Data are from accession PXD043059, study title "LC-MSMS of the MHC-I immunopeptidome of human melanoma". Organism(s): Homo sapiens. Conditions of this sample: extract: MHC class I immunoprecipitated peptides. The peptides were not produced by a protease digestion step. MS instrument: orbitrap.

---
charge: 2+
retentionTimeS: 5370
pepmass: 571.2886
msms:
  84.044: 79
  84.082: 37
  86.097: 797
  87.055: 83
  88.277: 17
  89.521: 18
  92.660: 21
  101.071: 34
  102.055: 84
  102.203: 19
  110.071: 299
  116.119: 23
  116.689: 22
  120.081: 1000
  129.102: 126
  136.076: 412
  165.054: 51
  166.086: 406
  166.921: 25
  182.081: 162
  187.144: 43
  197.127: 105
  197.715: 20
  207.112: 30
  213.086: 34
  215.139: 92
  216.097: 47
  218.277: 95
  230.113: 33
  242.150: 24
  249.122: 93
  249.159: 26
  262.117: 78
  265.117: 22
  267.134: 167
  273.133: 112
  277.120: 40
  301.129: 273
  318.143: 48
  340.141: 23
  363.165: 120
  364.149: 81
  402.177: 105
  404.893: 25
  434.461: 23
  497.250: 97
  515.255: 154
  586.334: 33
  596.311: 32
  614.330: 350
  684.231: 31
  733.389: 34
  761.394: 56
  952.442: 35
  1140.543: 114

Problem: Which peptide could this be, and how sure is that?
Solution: HYTIVFNTF
Posterior probability: 99%

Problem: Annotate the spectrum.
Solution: 120.08 [F immonium], 86.10 [L/I immonium], 136.08 [Y immonium], 166.09 [y1], 614.33 [b5], 110.07 [H immonium], 301.13 [b2], 267.13 [y2], 515.26 [b4], 363.17 [y3-18], 273.13 [a2], 402.18 [b3], 197.13 [int. TI-18], 497.25 [b4-18], 249.12 [y2-18], 215.14 [int. TI], 87.06 [N immonium], 364.15 [y3-17], 262.12 [int. FN], 761.39 [b6], 216.10 [int. NT], 187.14 [int. TI-28], 586.33 [a5], 265.12 [int. YT]

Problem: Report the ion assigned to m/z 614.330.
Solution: The ion b5 gives the peak at m/z 614.330; it corresponds to the first 5 residues (HYTIV), charge 1+.

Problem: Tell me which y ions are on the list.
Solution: y1 and y2.

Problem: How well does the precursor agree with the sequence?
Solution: Calc. m/z 571.2875, error +2.0 ppm.